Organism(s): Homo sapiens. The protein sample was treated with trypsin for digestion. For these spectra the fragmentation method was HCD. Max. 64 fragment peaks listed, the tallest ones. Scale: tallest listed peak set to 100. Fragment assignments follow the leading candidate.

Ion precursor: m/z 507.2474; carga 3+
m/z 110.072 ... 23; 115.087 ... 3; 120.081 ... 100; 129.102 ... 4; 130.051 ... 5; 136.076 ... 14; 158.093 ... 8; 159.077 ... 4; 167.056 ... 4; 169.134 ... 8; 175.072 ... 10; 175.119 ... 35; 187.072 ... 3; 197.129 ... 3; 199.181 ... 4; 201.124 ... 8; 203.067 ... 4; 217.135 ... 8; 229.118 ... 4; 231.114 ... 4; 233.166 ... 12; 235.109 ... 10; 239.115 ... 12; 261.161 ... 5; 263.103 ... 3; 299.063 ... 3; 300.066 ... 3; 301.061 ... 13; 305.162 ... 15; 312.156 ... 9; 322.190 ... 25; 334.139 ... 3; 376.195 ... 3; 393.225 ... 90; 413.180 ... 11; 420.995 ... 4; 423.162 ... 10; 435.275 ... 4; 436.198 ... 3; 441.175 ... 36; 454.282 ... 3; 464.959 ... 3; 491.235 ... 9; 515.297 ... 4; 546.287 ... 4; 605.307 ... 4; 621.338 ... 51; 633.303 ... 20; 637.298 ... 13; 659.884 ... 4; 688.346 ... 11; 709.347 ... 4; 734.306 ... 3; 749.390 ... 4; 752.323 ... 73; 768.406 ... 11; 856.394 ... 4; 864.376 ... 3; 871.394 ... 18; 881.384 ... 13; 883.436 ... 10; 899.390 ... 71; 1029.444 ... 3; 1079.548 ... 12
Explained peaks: 175.119 y1; 322.190 y2; 393.225 y3; 621.338 y5; 768.406 y6; 883.436 y7; 1079.548 y9; 203.067 b2; 441.175 b4; 637.298 b6; 752.323 b7; 899.390 b8; 158.093 y1-NH3; 305.162 y2-NH3; 376.195 y3-NH3; 423.162 b4-H2O; 734.306 b7-H2O; 881.384 b8-H2O; 175.072 a2; 413.180 a4; 871.394 a8; 159.077 int. DA-CO; 169.134 int. PV-CO; 187.072 int. DA; 197.129 int. PV; 201.124 int. LD-CO; 229.118 int. LD; 233.166 int. FL-CO; 235.109 int. DF-CO; 239.115 int. TH; 261.161 int. FL; 263.103 int. DF; 312.156 int. PVD; 334.139 int. DAF; 110.072 H immonium; 120.081 F immonium
Suggested sequence: DSTHPVDFLDAFR
Confidence: very high, 99%
Formula: C68H98N18O22
Matched intensity: 82%
Bond coverage: 8 of 12
From protein: Kelch-like protein 23 (KLHL23, Q8NBE8)
Measured neutral mass: 1518.720 Da